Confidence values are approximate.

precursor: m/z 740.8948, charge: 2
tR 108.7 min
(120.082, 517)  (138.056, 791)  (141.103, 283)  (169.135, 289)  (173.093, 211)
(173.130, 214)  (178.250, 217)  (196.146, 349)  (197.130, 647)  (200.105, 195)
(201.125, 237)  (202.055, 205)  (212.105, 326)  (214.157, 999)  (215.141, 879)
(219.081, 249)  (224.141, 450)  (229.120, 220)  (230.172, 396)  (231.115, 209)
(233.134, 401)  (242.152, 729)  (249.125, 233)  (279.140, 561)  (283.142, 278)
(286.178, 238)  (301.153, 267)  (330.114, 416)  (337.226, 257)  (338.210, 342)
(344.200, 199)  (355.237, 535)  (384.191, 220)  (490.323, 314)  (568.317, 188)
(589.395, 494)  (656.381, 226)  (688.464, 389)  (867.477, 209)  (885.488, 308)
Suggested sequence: QLIFTAQTVEAM[Oxidation]I
Est. probability: 35%
Other candidates: none of these (65%)
Observed mass: 1479.775 Da
Identified fragments: immonium F at 120.082, a2 at 214.157, y2-CH4SO at 215.141, b2-H2O at 224.141, b2 at 242.152, y2 at 279.140, int(TAQ-H2O) at 283.142, y3-CH4SO at 286.178, int(TAQ) at 301.153, b3-H2O at 337.226, b3-NH3 at 338.210, b3 at 355.237, b6-H2O at 656.381, b8-H2O at 885.488

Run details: The material is from Desulfitobacterium hafniense DCB-2. The protein sample was treated with trypsin for digestion. How were the spectra acquired? On Orbitrap Fusion Lumos, using HCD.